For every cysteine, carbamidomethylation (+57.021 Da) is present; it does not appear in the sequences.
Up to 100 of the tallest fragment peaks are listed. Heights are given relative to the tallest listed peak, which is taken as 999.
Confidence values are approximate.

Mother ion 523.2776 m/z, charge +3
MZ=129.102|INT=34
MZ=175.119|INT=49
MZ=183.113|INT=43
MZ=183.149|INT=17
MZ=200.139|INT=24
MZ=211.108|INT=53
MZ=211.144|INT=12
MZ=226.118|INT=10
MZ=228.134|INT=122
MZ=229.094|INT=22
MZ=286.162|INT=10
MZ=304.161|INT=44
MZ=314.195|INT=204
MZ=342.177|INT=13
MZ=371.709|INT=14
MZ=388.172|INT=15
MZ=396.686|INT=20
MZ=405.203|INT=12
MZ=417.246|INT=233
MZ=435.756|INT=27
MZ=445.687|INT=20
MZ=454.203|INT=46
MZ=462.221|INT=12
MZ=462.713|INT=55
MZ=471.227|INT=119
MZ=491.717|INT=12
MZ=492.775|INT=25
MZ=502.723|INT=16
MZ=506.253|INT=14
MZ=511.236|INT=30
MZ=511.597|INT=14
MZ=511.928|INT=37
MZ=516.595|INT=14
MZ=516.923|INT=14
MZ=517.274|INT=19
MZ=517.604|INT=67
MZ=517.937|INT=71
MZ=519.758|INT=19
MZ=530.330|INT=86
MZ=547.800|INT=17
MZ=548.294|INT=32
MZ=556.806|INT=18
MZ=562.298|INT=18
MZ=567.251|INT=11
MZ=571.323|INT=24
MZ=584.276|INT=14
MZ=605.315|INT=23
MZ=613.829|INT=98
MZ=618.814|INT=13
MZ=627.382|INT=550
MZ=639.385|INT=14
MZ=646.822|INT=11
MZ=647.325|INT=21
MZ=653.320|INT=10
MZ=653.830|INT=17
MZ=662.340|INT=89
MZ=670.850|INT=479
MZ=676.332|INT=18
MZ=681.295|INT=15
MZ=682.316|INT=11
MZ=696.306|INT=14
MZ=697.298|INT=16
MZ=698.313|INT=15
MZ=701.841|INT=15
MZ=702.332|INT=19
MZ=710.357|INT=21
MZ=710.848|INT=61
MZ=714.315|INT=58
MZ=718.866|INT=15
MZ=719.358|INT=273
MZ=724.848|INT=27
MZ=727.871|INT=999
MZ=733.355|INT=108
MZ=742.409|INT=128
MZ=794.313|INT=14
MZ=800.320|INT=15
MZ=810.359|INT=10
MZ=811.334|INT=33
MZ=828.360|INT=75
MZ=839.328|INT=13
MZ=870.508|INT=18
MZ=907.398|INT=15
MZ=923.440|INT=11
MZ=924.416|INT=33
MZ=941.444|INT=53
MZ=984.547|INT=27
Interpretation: INNNQNKDPILER (confident, 99%)
Formula: C65H110N22O23 | Theoretical neutral mass: 1566.8114 Da | Precursor mass error: -0.3 ppm | Measured neutral mass: 1566.811 Da | Order taken from the database: none
Peaks accounted for: 175.119 [y1], 304.161 [y2], 417.246 [y3], 530.330 [y4], 627.382 [y5], 314.195 [y5++], 742.409 [y6], 371.709 [y6++], 870.508 [y7], 435.756 [y7++], 984.547 [y8], 492.775 [y8++], 556.806 [y9++], 613.829 [y10++], 670.850 [y11++], 727.871 [y12++], 228.134 [b2], 342.177 [b3], 584.276 [b5], 941.444 [b8], 471.227 [b8++], 547.800 [y9-H2O++], 548.294 [y9-NH3++], 605.315 [y10-NH3++], 662.340 [y11-NH3++], 718.866 [y12-H2O++], 719.358 [y12-NH3++], 211.108 [b2-NH3], 567.251 [b5-NH3], 681.295 [b6-NH3], 405.203 [b7-NH3++], 923.440 [b8-H2O], 924.416 [b8-NH3], 462.221 [b8-H2O++], 462.713 [b8-NH3++], 511.236 [b9-NH3++], 200.139 [a2], 517.274 [p-H2O+++], 517.604 [p-NH3+++], 183.149 [PI-CO internal], 211.144 [PI internal], 229.094 [NN internal], 517.937 [p-NH3+++ M+1]

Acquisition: Fragmentation was carried out by HCD. The sample consists of synthetic peptides.